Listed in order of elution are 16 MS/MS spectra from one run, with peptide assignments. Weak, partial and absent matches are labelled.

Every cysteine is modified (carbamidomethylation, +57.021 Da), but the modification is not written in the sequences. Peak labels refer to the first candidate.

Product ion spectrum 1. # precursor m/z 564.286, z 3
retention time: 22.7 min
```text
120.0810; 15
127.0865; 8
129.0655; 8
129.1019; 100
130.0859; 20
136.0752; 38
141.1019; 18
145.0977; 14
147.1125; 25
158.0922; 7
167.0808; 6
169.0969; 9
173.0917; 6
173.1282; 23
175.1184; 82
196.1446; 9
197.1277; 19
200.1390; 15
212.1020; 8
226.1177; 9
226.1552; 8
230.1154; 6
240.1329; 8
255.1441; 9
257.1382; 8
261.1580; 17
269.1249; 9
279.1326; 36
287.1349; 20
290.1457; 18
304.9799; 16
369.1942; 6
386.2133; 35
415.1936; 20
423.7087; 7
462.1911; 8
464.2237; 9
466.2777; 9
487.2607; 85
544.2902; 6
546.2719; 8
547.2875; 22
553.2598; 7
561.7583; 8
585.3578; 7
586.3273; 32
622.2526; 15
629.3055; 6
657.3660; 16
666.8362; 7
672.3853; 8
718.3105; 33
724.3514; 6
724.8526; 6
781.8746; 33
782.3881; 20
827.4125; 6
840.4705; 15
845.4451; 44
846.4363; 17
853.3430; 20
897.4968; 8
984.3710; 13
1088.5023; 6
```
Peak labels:
175.1184  y1
386.2133  y4
487.2607  y5
586.3273  y6
657.3660  y7
845.4451  y9
781.8746  y15(2+)
423.7087  b7(2+)
553.2598  b10(2+)
158.0922  y1-NH3
255.1441  y2-NH3
169.0969  b2-NH3
415.1936  b7-NH3(2+)
1088.5023  b10-NH3
212.1020  internal GGP
136.0752  imm. Y
Top hit: KGYRPEN[Deamidated]STAVTGGPR
Conf.: 0.85

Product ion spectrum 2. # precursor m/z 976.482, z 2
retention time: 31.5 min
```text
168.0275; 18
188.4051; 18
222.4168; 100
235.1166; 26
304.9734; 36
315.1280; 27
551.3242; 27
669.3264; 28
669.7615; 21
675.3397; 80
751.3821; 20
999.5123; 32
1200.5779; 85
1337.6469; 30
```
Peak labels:
675.3397  y7
999.5123  y10
1200.5779  y13
1337.6469  y14
669.3264  y14(2+)
315.1280  b3
751.3821  b7
Top hit: GEQVSLHGGSPQVPATGSSR isolated at M+1
Conf.: 0.90

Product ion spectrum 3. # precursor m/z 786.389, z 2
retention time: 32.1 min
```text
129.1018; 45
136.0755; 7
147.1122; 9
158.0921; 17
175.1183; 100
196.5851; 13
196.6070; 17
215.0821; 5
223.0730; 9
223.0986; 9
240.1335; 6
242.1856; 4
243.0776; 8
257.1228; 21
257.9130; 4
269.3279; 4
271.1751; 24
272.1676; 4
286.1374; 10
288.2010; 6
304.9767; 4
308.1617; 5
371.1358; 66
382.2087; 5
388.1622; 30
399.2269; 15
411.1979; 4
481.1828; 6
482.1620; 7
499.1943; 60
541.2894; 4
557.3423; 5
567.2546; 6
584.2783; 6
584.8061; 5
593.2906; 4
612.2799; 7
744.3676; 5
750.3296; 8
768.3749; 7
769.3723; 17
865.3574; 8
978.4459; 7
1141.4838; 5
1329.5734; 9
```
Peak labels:
175.1183  y1
750.3296  y7
865.3574  y8
978.4459  y9
1141.4838  y10
1329.5734  y12
242.1856  b2
158.0921  y1-NH3
136.0755  imm. Y
Top hit: KLSTYLDESGSQSR isolated at M+1
Conf.: 0.80

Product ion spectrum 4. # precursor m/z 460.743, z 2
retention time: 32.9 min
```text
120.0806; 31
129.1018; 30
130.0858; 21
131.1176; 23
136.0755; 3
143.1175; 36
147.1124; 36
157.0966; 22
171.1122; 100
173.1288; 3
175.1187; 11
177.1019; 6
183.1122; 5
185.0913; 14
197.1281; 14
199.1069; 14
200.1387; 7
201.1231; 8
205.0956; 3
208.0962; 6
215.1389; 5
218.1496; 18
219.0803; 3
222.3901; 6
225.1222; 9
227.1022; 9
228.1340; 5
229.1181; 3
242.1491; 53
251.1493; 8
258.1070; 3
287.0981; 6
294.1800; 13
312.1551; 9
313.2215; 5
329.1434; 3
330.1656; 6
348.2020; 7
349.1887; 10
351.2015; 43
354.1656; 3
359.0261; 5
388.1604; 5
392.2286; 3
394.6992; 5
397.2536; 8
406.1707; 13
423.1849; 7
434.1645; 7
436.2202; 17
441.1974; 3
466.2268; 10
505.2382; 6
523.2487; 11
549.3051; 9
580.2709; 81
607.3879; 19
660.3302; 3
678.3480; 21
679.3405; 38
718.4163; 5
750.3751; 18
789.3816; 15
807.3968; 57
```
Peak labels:
147.1124  y1
294.1800  y2
351.2015  y3
466.2268  y4
523.2487  y5
580.2709  y6
679.3405  y7
750.3751  y8
807.3968  y9
171.1122  b2
242.1491  b3
129.1018  y1-H2O
130.0858  y1-NH3
143.1175  a2
157.0966  internal VG
177.1019  internal GF-CO
205.0956  internal GF
228.1340  internal GAV
287.0981  internal GGN[Deamidated]G
329.1434  internal VGGN[Deamidated]
120.0806  imm. F
Top hit: LGAVGGN[Deamidated]GFK
Conf.: 0.99

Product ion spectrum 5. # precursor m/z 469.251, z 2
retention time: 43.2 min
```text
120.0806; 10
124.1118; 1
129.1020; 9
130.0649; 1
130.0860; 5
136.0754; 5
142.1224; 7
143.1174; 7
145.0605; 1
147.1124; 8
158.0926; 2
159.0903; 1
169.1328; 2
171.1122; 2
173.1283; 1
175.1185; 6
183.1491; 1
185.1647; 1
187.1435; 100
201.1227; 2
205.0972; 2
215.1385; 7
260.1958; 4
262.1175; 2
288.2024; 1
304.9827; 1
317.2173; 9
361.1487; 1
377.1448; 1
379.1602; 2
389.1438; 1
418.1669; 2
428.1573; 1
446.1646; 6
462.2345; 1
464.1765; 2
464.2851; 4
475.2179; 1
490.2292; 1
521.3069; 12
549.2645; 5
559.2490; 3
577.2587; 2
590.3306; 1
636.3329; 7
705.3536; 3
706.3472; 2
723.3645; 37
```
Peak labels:
147.1124  y1
260.1958  y2
317.2173  y3
464.2851  y4
521.3069  y5
636.3329  y6
723.3645  y7
215.1385  b2
129.1020  y1-H2O
130.0860  y1-NH3
705.3536  y7-H2O
187.1435  a2
143.1174  internal GL-CO
171.1122  internal GL
173.1283  internal IS-CO
201.1227  internal IS
205.0972  internal GF
262.1175  internal GFG
377.1448  internal N[Deamidated]GFG
120.0806  imm. F
Top hit: TISN[Deamidated]GFGLK
Conf.: 0.99

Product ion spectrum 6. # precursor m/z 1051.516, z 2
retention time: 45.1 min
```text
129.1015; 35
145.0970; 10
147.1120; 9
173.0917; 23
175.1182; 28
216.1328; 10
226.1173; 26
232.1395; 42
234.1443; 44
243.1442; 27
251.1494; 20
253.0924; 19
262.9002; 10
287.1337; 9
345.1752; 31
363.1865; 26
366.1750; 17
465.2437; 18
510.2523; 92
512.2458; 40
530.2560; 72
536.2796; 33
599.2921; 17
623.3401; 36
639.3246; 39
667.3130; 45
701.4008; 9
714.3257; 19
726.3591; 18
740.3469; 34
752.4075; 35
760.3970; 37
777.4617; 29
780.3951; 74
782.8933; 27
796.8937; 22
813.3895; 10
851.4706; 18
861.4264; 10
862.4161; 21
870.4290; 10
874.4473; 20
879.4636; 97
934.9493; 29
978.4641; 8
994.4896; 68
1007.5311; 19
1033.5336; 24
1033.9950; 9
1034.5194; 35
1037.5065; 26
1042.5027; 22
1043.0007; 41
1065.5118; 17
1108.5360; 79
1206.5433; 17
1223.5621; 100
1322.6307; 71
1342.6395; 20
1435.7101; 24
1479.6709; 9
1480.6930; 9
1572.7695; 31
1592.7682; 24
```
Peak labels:
147.1120  y1
234.1443  y2
363.1865  y3
510.2523  y4
623.3401  y5
760.3970  y6
874.4473  y7
1037.5065  y8
1108.5360  y9
1223.5621  y10
1322.6307  y11
1435.7101  y12
1572.7695  y13
173.0917  b2
287.1337  b3
530.2560  b5
667.3130  b6
780.3951  b7
879.4636  b8
994.4896  b9
1065.5118  b10
1342.6395  b12
1479.6709  b13
740.3469  b13(2+)
1592.7682  b14
796.8937  b14(2+)
870.4290  b15(2+)
934.9493  b16(2+)
978.4641  b17(2+)
129.1015  y1-H2O
216.1328  y2-H2O
345.1752  y3-H2O
1206.5433  y10-NH3
512.2458  b5-H2O
861.4264  b15-H2O(2+)
145.0970  a2
851.4706  a8
1042.5027  prec-H2O(2+)
1043.0007  prec-NH3(2+)
243.1442  internal NK
251.1494  internal HL
253.0924  internal DH
366.1750  internal DHL
465.2437  internal DHLV
Top hit: TANKDHLVN[Deamidated]AYNHLFESK
Conf.: 0.99

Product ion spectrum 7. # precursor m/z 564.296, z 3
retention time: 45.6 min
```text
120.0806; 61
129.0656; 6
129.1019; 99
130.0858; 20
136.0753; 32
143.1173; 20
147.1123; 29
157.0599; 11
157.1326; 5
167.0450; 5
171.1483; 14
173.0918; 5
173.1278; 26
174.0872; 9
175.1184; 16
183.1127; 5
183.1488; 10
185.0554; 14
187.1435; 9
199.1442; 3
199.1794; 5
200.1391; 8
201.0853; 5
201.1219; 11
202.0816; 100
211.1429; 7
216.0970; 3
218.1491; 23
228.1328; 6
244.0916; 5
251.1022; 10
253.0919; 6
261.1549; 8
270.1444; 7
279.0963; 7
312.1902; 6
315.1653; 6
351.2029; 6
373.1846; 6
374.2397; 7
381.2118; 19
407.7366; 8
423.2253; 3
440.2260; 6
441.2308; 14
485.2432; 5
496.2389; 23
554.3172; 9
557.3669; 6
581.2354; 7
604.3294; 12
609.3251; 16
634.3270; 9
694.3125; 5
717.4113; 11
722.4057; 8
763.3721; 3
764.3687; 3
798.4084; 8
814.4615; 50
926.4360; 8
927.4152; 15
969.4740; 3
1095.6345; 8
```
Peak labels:
147.1123  y1
218.1491  y2
381.2118  y3
496.2389  y4
609.3251  y5
722.4057  y6
969.4740  b8
485.2432  b8(2+)
129.1019  y1-H2O
130.0858  y1-NH3
200.1391  y2-H2O
201.1219  y2-NH3
764.3687  b13-NH3(2+)
120.0806  imm. F
136.0753  imm. Y
Top hit: FKAEHDQLLLN[Deamidated]YAK
Conf.: 0.90

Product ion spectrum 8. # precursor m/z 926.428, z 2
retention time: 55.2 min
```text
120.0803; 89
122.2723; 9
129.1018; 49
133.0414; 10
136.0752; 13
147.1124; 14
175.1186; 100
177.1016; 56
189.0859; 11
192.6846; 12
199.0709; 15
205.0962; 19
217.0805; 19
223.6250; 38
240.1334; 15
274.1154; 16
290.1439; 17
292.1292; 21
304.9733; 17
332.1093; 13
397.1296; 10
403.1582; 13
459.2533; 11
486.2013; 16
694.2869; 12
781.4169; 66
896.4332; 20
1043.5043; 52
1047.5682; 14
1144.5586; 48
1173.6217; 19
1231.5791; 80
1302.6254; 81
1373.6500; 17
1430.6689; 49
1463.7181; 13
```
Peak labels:
175.1186  y1
290.1439  y2
781.4169  y6
896.4332  y7
1043.5043  y8
1144.5586  y9
1231.5791  y10
1302.6254  y11
1373.6500  y12
1430.6689  y13
205.0962  b2
292.1292  b3
274.1154  b3-H2O
403.1582  b4-H2O
177.1016  a2
189.0859  internal ST
199.0709  internal SE-H2O
217.0805  internal SE
120.0803  imm. F
136.0752  imm. Y
Top hit: GFSEGAASTFDYSLKDR isolated at M+1
Conf.: 0.99

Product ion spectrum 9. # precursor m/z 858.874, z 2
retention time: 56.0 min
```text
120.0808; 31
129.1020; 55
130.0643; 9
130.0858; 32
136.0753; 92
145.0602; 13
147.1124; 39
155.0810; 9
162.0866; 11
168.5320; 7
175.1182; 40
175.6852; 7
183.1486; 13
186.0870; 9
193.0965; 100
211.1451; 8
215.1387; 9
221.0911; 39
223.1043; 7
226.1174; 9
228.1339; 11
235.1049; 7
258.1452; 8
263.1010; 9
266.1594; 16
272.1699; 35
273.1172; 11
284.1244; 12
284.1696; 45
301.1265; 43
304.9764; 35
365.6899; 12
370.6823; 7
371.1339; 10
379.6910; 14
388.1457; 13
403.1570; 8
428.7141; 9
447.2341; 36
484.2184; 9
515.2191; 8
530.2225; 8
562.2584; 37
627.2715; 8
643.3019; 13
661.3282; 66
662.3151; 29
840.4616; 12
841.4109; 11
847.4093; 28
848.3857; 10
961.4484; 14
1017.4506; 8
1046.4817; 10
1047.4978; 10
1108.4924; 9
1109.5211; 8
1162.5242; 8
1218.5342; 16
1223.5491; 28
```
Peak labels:
147.1124  y1
284.1696  y2
447.2341  y3
562.2584  y4
661.3282  y5
847.4093  y6
961.4484  y7
1223.5491  y9
221.0911  b2
129.1020  y1-H2O
130.0858  y1-NH3
266.1594  y2-H2O
193.0965  a2
145.0602  internal SG
186.0870  internal GQ
235.1049  internal DF-CO
263.1010  internal DF
273.1172  internal SGQ
301.1265  internal NW
388.1457  internal SGQD
515.2191  internal NWVD
120.0808  imm. F
136.0753  imm. Y
Top hit: GYSGQDFNWVDYHK isolated at M+1
Conf.: 0.99

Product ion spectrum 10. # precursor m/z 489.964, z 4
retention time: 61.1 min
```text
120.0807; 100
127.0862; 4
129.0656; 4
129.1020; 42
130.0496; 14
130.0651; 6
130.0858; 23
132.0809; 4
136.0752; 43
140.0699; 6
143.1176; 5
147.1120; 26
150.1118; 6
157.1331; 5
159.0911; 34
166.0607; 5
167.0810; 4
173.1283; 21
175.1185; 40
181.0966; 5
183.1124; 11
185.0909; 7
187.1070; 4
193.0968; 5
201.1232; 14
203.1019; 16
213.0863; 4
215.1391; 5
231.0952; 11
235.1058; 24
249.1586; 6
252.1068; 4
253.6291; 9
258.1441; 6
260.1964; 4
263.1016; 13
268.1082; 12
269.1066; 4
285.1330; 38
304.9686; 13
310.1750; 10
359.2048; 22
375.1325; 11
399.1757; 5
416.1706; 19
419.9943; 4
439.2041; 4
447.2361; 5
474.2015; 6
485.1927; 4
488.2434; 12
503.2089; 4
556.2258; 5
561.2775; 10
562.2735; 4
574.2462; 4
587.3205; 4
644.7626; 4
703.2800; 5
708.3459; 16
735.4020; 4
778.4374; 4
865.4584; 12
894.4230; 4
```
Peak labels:
147.1120  y1
310.1750  y2
447.2361  y3
561.2775  y4
708.3459  y5
894.4230  y6
285.1330  b2
416.1706  b3
503.2089  b4
252.1068  b4(2+)
574.2462  b5
703.2800  b6
129.1020  y1-H2O
130.0858  y1-NH3
439.2041  y6-NH3(2+)
485.1927  b4-H2O
556.2258  b5-H2O
203.1019  internal ET-CO
213.0863  internal ET-H2O
231.0952  internal ET
269.1066  internal HM
399.1757  internal FNH
120.0807  imm. F
136.0752  imm. Y
159.0911  imm. W
Top hit: FHMSAEETEWFNHYK isolated at M+1
Conf.: 0.99

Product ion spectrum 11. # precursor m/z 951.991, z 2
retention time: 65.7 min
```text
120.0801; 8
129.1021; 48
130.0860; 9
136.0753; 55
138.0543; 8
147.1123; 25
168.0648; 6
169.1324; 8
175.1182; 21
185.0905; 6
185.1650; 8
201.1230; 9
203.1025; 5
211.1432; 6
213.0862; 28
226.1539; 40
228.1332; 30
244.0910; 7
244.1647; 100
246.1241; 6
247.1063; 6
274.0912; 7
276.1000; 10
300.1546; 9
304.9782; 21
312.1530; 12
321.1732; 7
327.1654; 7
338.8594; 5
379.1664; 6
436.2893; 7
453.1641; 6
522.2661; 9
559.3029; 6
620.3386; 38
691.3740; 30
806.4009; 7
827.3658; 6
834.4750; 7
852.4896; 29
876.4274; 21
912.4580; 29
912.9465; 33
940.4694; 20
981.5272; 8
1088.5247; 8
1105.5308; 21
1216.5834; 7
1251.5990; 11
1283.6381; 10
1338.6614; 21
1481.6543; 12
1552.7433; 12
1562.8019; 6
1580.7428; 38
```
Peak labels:
147.1123  y1
620.3386  y5
691.3740  y6
806.4009  y7
228.1332  b2
1283.6381  b12
129.1021  y1-H2O
130.0860  y1-NH3
1088.5247  y10-NH3
1216.5834  y11-NH3
300.1546  internal GEL
327.1654  internal PTQ
120.0801  imm. F
Top hit: VQLDTIQGELN[Deamidated]APTQFK
Conf.: 0.90

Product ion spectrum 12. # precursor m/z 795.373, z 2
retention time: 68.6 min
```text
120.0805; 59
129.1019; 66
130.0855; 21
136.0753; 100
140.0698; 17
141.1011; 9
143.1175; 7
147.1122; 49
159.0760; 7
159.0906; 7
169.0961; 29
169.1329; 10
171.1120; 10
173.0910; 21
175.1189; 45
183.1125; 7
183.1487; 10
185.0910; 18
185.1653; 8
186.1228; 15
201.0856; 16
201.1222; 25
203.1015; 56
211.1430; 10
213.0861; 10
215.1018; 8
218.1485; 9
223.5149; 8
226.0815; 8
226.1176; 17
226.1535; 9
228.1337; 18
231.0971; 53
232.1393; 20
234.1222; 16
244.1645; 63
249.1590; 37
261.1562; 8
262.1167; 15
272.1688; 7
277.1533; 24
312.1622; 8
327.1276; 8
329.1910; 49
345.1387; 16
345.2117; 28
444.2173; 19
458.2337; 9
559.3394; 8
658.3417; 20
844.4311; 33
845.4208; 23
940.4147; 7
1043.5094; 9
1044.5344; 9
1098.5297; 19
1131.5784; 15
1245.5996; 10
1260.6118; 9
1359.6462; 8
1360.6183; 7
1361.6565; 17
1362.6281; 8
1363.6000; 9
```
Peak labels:
147.1122  y1
244.1645  y2
345.2117  y3
559.3394  y5
1098.5297  y9
1245.5996  y10
1359.6462  y11
231.0971  b2
345.1387  b3
129.1019  y1-H2O
130.0855  y1-NH3
226.1535  y2-H2O
213.0861  b2-H2O
327.1276  b3-H2O
203.1015  a2
120.0805  imm. F
136.0753  imm. Y
Top hit: TENFNN[Deamidated]FYTLTPK
Conf.: 0.50
Other candidates: TENFN[Deamidated]NFYTLTPK [0.45]

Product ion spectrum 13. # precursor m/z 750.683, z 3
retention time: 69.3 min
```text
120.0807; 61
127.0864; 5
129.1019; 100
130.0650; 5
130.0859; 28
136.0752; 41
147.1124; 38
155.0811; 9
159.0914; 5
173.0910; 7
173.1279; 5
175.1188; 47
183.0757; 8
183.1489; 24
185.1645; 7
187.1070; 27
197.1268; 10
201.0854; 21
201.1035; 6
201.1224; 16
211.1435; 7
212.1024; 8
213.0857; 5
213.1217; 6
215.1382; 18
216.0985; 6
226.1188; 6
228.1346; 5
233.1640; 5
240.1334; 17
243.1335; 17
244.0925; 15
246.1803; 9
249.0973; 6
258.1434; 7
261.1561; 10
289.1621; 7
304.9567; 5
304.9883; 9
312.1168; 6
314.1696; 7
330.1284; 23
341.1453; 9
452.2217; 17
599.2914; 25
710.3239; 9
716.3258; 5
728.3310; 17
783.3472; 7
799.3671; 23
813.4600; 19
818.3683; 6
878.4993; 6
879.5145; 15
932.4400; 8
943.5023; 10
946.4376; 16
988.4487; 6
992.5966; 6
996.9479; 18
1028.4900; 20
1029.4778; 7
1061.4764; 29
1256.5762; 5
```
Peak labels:
175.1188  y1
289.1621  y2
452.2217  y3
599.2914  y4
728.3310  y5
799.3671  y6
946.4376  y7
783.3472  y13(2+)
932.4400  y16(2+)
996.9479  y17(2+)
1061.4764  y18(2+)
258.1434  b2
710.3239  y5-H2O
988.4487  y17-NH3(2+)
240.1334  b2-H2O
1029.4778  b18-H2O(2+)
120.0807  imm. F
136.0752  imm. Y
Top hit: KEELNAISGPNEFAEFYNR, carrying a sodium ion in place of a proton (+21.982 Da) at an undetermined site
Conf.: 0.90

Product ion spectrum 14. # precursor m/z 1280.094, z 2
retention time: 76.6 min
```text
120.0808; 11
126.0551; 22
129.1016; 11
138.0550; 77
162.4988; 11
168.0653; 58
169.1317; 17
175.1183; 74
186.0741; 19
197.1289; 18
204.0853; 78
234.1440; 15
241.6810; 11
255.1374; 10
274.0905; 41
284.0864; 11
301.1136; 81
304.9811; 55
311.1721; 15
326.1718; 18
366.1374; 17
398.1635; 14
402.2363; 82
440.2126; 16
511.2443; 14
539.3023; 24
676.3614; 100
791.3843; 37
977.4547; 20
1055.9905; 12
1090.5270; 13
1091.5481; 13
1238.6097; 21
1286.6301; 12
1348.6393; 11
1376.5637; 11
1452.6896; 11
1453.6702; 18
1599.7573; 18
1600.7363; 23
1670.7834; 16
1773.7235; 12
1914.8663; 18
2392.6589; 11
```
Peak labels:
175.1183  y1
539.3023  y4
676.3614  y5
791.3843  y6
977.4547  y8
1090.5270  y9
1452.6896  y12
1599.7573  y13
1670.7834  y14
301.1136  b3
1348.6393  y11-NH3
284.0864  b3-NH3
311.1721  internal PVN
440.2126  internal PVNE
120.0808  imm. F
Top hit: GQDFPVNEAFSQFLADDHHQVR isolated at M+2
Conf.: 0.75
Other candidates: GQDFPVN[Deamidated]EAFSQFLADDHHQVR isolated at M+1 [0.15]

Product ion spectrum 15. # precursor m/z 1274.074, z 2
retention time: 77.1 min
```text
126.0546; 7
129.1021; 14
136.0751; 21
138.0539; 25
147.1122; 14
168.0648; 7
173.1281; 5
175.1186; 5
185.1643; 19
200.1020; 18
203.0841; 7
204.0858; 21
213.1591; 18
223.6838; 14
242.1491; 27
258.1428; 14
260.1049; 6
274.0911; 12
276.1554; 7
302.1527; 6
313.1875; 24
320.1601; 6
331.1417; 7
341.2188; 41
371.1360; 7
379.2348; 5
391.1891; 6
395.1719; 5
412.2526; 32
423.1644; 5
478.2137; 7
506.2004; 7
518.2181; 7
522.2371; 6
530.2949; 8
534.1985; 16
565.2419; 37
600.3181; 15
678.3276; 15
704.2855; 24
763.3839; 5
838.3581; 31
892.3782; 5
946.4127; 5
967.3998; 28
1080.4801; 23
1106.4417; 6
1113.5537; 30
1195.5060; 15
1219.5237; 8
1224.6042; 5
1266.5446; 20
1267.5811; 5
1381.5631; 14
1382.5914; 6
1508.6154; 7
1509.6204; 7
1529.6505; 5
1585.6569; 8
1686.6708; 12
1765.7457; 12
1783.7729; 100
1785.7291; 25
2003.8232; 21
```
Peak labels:
147.1122  y1
276.1554  y2
391.1891  y3
478.2137  y4
565.2419  y5
678.3276  y6
838.3581  y7
967.3998  y8
1080.4801  y9
1195.5060  y10
1266.5446  y11
1381.5631  y12
1585.6569  y14
1783.7729  y16
892.3782  y16(2+)
2003.8232  y18
213.1591  b2
341.2188  b3
412.2526  b4
600.3181  b6
763.3839  b7
129.1021  y1-H2O
258.1428  y2-H2O
1765.7457  y16-H2O
185.1643  a2
200.1020  internal QA
203.0841  internal AM
242.1491  internal LQ
260.1049  internal AMG
313.1875  internal LQA
331.1417  internal QAM
423.1644  internal AMGY
136.0751  imm. Y
Top hit: VLQAMGYPTGFDADIECISSDEK isolated at M+1
Conf.: 0.99

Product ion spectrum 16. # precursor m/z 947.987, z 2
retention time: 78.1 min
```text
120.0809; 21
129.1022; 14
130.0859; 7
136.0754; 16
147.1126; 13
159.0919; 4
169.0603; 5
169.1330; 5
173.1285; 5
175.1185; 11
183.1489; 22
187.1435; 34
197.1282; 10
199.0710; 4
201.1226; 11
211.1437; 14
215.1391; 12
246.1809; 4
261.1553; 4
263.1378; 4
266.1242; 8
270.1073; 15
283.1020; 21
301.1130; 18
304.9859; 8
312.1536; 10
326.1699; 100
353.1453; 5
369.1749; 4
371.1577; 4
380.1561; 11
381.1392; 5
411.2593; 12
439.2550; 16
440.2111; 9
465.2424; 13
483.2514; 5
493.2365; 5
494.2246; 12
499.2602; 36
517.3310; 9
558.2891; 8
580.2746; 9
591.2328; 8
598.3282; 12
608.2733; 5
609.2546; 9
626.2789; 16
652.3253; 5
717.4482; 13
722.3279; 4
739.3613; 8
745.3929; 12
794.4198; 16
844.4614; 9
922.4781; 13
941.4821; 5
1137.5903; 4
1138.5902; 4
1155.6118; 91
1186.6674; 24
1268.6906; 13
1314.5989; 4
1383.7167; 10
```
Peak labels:
147.1126  y1
499.2602  y4
598.3282  y5
745.3929  y6
844.4614  y7
1155.6118  y10
1268.6906  y11
1383.7167  y12
301.1130  b3
626.2789  b6
739.3613  b7
129.1022  y1-H2O
130.0859  y1-NH3
941.4821  y8-H2O
1137.5903  y10-H2O
1138.5902  y10-NH3
169.0603  b2-H2O
283.1020  b3-H2O
380.1561  b4-H2O
381.1392  b4-NH3
493.2365  b5-H2O
494.2246  b5-NH3
608.2733  b6-H2O
609.2546  b6-NH3
722.3279  b7-NH3
169.1330  internal PV-CO
183.1489  internal PL-CO
197.1282  internal PV
211.1437  internal PL
266.1242  internal HQ
312.1536  internal PVD
326.1699  internal PLD
439.2550  internal PLDI
440.2111  internal NPLD
558.2891  internal PVDVF
120.0809  imm. F
Top hit: EGNPLDIPVDVFVHQSK isolated at M+1
Conf.: 0.99

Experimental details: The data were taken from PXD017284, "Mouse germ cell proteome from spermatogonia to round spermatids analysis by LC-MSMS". The sample was prepared from Mus musculus. Sample details: material: male germ cells; fraction: fraction 2. Proteins were proteolysed with trypsin. Precursors were fragmented using HCD; instrument: Q Exactive HF.